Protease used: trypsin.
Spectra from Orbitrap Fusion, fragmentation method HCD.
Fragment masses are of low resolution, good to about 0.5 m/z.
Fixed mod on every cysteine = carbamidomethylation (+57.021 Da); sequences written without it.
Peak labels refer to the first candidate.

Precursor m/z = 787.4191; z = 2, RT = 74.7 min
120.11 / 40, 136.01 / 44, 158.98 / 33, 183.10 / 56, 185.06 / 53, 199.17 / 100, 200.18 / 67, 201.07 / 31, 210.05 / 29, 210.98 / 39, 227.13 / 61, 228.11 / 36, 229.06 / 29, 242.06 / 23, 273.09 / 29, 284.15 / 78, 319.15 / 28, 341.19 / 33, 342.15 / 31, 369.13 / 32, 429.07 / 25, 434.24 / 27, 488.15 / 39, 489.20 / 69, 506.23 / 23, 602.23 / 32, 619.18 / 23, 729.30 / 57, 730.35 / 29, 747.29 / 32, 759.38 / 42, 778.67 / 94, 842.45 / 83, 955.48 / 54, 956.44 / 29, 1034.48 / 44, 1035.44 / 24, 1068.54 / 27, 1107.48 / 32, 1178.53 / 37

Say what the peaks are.
| m/z | ion |
|---|---|
| 185.06 | y1+ |
| 729.30 | y6+ |
| 842.45 | y7+ |
| 955.48 | y8+ |
| 1068.54 | y9+ |
| 506.23 | b4+ |
| 619.18 | b5+ |
| 210.05 | b2-H2O+ |
| 210.98 | b2-NH3+ |
| 488.15 | b4-H2O+ |
| 489.20 | b4-NH3+ |
| 602.23 | b5-NH3+ |
| 778.67 | parent-H2O++ |
| 136.01 | Y immonium |
| 730.35 | y6+ M+1 |
| 956.44 | y8+ M+1 |

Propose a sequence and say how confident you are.
QVYDLLINALMDR[Label:13C(6)15N(4)]
Certainty: firm
Other possibilities: none in contention